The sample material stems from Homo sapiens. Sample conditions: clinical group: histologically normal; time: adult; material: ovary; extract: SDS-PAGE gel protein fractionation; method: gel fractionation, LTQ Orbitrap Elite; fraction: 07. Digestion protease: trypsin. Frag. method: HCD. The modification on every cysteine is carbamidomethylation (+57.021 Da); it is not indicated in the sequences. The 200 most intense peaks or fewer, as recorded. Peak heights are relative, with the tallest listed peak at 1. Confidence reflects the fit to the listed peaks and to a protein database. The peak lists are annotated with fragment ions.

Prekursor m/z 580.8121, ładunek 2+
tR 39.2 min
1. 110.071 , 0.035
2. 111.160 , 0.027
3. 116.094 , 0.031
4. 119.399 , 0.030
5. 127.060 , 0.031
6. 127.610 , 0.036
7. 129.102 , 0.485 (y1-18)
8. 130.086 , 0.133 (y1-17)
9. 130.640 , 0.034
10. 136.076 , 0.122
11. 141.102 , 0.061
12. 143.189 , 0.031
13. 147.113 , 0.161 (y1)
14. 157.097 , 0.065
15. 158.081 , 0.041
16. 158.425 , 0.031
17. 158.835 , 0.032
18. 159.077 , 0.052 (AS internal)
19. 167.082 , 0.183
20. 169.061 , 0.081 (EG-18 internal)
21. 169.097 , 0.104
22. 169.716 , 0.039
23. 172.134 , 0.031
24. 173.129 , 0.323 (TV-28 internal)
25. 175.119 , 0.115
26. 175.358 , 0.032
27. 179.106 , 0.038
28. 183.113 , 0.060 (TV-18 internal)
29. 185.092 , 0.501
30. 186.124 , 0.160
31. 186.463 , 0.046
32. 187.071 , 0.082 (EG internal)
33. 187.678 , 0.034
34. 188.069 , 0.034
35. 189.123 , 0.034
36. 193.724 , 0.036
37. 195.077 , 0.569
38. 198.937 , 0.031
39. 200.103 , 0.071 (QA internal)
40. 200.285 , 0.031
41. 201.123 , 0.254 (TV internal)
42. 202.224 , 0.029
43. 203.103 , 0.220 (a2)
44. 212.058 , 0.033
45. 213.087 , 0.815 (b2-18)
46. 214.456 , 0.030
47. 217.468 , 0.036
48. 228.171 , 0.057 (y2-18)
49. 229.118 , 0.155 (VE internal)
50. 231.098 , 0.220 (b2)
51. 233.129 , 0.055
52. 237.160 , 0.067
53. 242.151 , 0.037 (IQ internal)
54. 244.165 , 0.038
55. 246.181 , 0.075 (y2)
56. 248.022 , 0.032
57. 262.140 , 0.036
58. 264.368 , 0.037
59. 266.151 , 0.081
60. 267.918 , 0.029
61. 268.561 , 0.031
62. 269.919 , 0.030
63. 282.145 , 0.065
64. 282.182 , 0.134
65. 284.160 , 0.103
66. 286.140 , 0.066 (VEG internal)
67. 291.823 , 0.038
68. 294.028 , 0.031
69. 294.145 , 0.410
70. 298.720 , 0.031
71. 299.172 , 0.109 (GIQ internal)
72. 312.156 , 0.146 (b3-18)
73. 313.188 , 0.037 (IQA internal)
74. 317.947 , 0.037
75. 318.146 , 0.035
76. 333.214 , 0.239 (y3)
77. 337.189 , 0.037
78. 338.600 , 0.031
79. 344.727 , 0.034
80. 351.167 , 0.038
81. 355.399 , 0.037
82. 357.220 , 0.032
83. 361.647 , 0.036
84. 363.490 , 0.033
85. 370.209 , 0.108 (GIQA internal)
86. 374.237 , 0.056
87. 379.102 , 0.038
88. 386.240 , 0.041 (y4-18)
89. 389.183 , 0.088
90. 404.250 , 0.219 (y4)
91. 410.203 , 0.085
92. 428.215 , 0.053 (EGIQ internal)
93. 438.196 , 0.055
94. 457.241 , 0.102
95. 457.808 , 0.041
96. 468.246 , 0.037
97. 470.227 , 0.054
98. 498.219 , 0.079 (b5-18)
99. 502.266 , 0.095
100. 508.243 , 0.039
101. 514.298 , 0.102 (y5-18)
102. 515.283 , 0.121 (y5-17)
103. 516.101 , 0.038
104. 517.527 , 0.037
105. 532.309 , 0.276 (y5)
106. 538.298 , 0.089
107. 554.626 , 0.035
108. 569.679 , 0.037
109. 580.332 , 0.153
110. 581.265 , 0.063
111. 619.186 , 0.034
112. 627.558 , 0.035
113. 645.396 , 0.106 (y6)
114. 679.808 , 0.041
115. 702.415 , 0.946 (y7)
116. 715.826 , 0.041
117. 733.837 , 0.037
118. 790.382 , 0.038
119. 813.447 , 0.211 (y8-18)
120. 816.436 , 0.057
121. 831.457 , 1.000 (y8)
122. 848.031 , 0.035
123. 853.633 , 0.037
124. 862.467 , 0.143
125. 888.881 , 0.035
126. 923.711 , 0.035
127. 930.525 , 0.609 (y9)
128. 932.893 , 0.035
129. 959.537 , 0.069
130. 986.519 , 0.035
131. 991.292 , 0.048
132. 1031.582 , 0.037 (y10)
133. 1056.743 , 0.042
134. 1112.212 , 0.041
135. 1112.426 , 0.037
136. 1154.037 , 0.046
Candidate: [+42.0106]-STVEGIQASVK
Estimated probability: 99%
Modifications: acetylation on the N-terminus | Formula: C49H85N13O19 | Protein match: Vinculin (VCL, P18206) | Taxon: Homo sapiens | Neutral mass: 1159.610 Da | Stretches of unproven order: none